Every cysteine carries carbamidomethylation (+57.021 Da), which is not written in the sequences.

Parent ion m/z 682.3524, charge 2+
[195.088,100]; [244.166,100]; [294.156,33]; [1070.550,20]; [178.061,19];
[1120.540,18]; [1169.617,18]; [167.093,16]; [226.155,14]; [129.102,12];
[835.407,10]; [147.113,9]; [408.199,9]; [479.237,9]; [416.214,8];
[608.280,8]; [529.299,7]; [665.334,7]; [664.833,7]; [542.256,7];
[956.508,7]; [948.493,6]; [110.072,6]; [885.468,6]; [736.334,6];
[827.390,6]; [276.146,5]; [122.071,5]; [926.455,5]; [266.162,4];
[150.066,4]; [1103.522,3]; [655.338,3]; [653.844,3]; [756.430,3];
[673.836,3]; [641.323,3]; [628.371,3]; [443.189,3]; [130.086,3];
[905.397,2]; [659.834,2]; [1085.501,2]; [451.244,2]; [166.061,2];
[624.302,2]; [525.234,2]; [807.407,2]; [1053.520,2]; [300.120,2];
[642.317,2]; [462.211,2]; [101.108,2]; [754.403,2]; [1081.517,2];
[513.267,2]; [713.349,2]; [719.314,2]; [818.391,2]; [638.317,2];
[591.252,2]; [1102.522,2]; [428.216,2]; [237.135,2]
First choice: GHVNAEQVLGDPK
Assignment confidence: 0.99
Alternative assignments: nothing close
Formula: C58H94N18O20; Monoisotopic mass: 1362.6892 Da; Matched intensity: 83%; Bond coverage: 11 of 12; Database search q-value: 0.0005; Protein: Aspartokinase (C7S16_1268, A0AAW9D5E5); Organism: Burkholderia thailandensis; Residues the ladder does not order: G10-D11
Peak assignments:
- 101.108: immonium K
- 110.072: immonium H
- 129.102: y1-18
- 130.086: y1-17
- 147.113: y1
- 167.093: a2
- 195.088: b2
- 226.155: y2-18
- 237.135: int HV
- 244.166: y2
- 266.162: a3
- 276.146: b3-18
- 294.156: b3
- 408.199: b4
- 416.214: y4
- 428.216: int AEQV
- 443.189: int NAEQ
- 451.244: a5
- 462.211: b5-17
- 479.237: b5
- 529.299: y5
- 591.252: b6-17
- 608.280: b6
- 628.371: y6
- 653.844: y12^2
- 673.836: p-17^2
- 719.314: b7-17
- 736.334: b7
- 756.430: y7
- 807.407: a8
- 835.407: b8
- 885.468: y8
- 948.493: b9
- 956.508: y9
- 1053.520: y10-17
- 1070.550: y10
- 1102.522: b11-18
- 1103.522: b11-17
- 1120.540: b11
- 1169.617: y11

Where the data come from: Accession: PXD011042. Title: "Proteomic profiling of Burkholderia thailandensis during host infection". Species listed for the study: Homo sapiens and Burkholderia thailandensis. The study applies BONCAT labelling (azidonorleucine incorporated through an engineered methionyl-tRNA synthetase, then biotin click chemistry and streptavidin enrichment) to Burkholderia thailandensis. It profiles the bacterial proteome during infection of A549 human lung epithelial cells and compares it with bacterial monoculture in LB. Input lysates and enriched eluates were analysed, with three biological replicates per condition for the quantitative comparison. Experimental condition: extract: total lysate (input); fraction: gel band 9. The protease here was trypsin. Measurements were performed with Q Exactive as the instrument.